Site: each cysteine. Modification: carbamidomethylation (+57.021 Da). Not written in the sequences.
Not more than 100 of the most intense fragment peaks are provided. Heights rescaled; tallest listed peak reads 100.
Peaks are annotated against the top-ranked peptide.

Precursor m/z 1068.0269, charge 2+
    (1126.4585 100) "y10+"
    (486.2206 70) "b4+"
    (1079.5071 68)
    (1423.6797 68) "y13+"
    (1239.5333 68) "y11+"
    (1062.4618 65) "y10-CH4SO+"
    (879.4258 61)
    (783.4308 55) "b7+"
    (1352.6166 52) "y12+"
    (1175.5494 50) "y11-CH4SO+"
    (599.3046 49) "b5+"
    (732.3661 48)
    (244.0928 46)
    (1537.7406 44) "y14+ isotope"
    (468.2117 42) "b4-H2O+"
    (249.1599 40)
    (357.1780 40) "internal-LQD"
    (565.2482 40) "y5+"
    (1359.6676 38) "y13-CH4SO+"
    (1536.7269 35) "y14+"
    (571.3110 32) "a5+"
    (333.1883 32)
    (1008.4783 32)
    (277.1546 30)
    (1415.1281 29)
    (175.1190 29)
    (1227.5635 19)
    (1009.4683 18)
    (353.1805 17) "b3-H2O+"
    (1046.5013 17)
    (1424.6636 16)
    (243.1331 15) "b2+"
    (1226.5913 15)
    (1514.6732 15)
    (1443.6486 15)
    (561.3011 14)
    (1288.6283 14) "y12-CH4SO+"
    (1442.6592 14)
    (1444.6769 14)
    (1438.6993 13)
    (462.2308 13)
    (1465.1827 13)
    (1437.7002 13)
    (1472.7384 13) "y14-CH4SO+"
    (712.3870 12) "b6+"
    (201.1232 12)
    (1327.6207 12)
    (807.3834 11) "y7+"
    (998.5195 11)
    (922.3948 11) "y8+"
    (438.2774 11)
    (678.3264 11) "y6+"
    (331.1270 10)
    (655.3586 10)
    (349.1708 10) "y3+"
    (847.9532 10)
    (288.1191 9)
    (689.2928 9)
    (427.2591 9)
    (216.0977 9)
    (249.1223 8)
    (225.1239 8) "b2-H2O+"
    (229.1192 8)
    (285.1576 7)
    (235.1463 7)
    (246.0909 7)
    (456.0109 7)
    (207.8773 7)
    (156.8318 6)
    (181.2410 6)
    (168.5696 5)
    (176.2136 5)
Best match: ELQDIIAILGM(ox)DELSESDK - 0.99
Mods: oxidation on M11 | Chemical formula: C90H151N21O36S | Theoretical neutral mass: 2134.0351 Da | Precursor error: +1.9 ppm | Share of listed intensity explained: 54% | Backbone bonds with an ion: 12 of 18 | Protein match: ATP synthase subunit beta (atpD, Q6MGM7) | Position in protein: 376-394 | Taxon: Bdellovibrio bacteriovorus | Observed mass: 2134.039 Da

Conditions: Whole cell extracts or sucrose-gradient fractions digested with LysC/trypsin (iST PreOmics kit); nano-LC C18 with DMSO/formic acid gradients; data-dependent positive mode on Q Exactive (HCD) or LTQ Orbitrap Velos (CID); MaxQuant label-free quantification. Conditions of this sample: organism: Bdellovibrio bacteriovorus; material: cells; extract: whole cell extract; method: Q Exactive, HCD, 120 min gradient. enzyme=trypsin. Peptides were fragmented with HCD.